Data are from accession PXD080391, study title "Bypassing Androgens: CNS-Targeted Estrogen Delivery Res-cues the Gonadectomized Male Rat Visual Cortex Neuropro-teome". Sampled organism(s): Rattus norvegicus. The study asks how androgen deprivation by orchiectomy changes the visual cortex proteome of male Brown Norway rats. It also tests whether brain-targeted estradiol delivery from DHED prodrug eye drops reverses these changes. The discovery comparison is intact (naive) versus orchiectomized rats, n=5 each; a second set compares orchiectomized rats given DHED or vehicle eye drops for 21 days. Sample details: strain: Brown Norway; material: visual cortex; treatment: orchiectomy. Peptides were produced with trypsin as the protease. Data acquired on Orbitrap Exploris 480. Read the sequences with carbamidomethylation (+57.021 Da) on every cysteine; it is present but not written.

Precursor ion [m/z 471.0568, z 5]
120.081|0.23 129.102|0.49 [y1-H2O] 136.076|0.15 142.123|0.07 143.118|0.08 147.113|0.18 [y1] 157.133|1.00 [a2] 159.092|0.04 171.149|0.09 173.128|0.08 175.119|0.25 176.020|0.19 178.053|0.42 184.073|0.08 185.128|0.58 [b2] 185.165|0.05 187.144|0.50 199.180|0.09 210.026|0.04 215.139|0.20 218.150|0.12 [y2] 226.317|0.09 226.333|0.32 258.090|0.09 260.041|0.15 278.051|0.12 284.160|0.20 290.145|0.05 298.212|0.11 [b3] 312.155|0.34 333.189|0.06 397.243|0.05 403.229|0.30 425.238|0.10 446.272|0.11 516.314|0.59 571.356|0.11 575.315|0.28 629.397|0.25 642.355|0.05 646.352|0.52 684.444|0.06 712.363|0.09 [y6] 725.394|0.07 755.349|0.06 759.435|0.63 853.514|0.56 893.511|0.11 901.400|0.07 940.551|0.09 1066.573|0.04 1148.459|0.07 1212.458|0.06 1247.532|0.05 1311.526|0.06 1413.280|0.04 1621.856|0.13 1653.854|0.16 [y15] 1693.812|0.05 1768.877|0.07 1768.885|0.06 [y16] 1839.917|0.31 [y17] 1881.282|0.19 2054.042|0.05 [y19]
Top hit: ALLTLADGGRDESLKVDEHLAK 90%
Modifications: none; Mass error: -0.7 ppm; Share of listed intensity explained: 26%; Bond coverage: 8 of 21; Protein match: Annexin A3 (Anxa3, P14669); Location: 156-177; Organism: Rattus norvegicus; Stretches of unproven order: A1-L2, T4-L5, G8-V16, D17-L20